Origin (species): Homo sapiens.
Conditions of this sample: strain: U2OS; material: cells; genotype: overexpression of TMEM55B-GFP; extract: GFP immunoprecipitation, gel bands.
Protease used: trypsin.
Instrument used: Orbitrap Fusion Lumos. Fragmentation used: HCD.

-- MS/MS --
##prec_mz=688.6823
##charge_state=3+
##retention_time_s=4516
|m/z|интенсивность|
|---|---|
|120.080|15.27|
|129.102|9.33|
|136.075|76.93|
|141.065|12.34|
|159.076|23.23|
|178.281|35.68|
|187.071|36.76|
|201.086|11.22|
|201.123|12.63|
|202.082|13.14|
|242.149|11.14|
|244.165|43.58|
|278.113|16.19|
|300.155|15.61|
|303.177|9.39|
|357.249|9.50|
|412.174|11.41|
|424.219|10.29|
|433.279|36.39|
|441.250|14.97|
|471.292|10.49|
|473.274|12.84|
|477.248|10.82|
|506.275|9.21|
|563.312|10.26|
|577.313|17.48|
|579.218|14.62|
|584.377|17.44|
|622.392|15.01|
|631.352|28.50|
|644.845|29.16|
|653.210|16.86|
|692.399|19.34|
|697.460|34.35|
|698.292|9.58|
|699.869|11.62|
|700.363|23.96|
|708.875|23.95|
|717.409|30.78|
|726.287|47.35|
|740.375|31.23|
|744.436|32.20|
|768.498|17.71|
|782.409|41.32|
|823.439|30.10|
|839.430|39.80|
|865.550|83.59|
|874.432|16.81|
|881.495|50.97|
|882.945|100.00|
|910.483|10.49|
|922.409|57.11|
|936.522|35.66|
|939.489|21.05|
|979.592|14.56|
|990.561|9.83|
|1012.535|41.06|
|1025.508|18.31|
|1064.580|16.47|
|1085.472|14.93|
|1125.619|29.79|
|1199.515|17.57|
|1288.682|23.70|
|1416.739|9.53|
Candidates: {"GEISNFQYLMHLNTLAGR": "99%"}
Molecular formula: C91H142N26O27S
Matched intensity: 48%
Protein's organism: Homo sapiens
Precursor neutral mass: 2063.025 Da
Stretches of unproven order: G1-E2, N13-L15, A16-R18
Ion assignments:
ion	m/z
imm(F)	120.080
imm(Y)	136.075
a2	159.076
b2	187.071
int(IS)	201.123
int(SN)	202.082
int(LAG)	242.149
b3	300.155
y3	303.177
y8++	441.250
y10++	563.312
y6	631.352
y11++	644.845
y12-H2O++	699.869
y12-NH3++	700.363
y12++	708.875
y7	744.436
y13++	782.409
y14++	839.430
y15-NH3++	874.432
y8	881.495
y15++	882.945
y16++	939.489
y9	1012.535
y10	1125.619
y11	1288.682
y12	1416.739